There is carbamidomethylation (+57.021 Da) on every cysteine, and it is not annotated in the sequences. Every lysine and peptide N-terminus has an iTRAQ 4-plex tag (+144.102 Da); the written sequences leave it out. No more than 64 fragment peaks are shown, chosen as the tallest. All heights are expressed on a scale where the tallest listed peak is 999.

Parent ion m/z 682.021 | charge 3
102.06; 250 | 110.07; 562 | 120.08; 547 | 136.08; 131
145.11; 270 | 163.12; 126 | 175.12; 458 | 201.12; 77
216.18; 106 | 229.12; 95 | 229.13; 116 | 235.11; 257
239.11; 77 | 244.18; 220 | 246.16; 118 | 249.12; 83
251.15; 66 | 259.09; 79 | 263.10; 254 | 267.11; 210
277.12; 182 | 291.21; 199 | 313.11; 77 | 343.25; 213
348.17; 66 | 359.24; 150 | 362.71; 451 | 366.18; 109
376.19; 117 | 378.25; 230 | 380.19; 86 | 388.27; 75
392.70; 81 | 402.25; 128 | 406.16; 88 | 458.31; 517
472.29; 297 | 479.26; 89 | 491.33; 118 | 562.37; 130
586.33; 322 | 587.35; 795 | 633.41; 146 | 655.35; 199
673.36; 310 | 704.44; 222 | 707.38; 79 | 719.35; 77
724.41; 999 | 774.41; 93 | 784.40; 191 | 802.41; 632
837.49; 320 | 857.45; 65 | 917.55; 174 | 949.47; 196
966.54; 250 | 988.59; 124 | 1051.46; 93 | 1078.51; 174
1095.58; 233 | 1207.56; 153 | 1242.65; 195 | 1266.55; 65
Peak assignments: {"y1": 175.12, "y2": 246.16, "y3": 359.24, "y4": 458.31, "y5": 587.35, "y6": 724.41, "y6^2+": 362.71, "y7": 837.49, "y8": 966.54, "y9": 1095.58, "y10": 1242.65, "b1": 244.18, "b2": 343.25, "b3": 472.29, "b4": 586.33, "b5": 673.36, "b6": 802.41, "b7": 949.47, "b8": 1078.51, "b9": 1207.56, "y2-NH3": 229.13, "y6-NH3": 707.38, "b5-H2O": 655.35, "b6-H2O": 784.40, "a1": 216.18, "a6": 774.41, "internal VE-CO": 201.12, "internal VE": 229.12, "internal HE-CO": 239.11, "internal EF-CO": 249.12, "internal IH": 251.15, "internal EE": 259.09, "internal HE": 267.11, "internal EF": 277.12, "internal HEV-H2O": 348.17, "internal HEV": 366.18, "internal EIH": 380.19, "internal EFE": 406.16, "internal IHEV": 479.26, "E immonium": 102.06, "H immonium": 110.07, "F immonium": 120.08, "whole tag": 145.11}
Candidate sequences:
1. VVENSEFEEIHEVIAR (0.99)
Modified residues: only the fixed ones
Molecular formula: C87[13C]3H142N23[15N]O30
Monoisotopic mass: 2043.0395 Da
Explained intensity: 79%
Bonds covered: 15 of 15
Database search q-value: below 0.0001
Protein's organism: Mus musculus

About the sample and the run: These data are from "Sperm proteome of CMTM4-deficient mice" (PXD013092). Sample source (organism): Mus musculus. Conditions of this sample: material: sperm; itraq mix: Cmtm4 knockout and wild type. The protease used was trypsin. Recorded on Q Exactive.